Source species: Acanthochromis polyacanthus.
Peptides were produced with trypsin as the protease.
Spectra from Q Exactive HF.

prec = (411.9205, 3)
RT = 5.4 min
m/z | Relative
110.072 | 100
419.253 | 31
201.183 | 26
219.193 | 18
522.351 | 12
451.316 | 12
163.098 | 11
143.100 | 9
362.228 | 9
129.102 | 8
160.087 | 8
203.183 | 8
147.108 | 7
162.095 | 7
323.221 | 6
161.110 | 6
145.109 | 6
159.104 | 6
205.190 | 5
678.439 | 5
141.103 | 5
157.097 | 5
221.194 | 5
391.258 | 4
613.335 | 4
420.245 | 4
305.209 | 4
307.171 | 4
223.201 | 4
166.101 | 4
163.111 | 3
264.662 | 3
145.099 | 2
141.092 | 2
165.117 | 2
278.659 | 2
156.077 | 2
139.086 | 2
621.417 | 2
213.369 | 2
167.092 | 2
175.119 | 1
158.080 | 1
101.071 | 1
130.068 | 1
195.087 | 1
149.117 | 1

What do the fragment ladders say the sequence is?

The precursor has m/z 411.9205 and charge 3+, which gives a neutral mass of 1232.740 Da.

y ions in order from the C-terminus, measured from water plus a proton (19.018):
y1 451.316: +432.298 = K(+304.21)
y2 522.351: +71.035 = A
y3 621.417: +99.066 = V
y4 678.439: +57.022 = G
Gap from the last y ion to MH+: 555.31 = possibly H + N, after taking off the terminal +304.21 (order not shown)

b ladder, starting at 1.007 for a proton, read from the N-terminus:
b1 362.228: +361.221 = G with the terminal +304.21
b2 419.253: +57.025 = G
b4 613.335: +194.082 = possibly G + H (order not shown)
Beyond the last b ion, up to the whole peptide (MH+, less water): 602.40 = a gap that this step does not resolve

Joining the ladders at b 419.253 and y 678.439: 137.06 = H

The peptide in the match is (itraq8)-GGHGVAK(itraq8), at 1232.745 Da by calculation.

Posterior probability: 0.99
Interpreted peaks: 110.072 = imm H, 129.102 = int. GV-CO, 157.097 = int. GV, 167.092 = int. GH-CO, 195.087 = int. GH, 278.659 = b3++, 305.209 = cleaved tag, 307.171 = b4++, 362.228 = b1+, 391.258 = a2+, 419.253 = b2+, 451.316 = y1+, 522.351 = y2+, 613.335 = b4+, 621.417 = y3+, 678.439 = y4+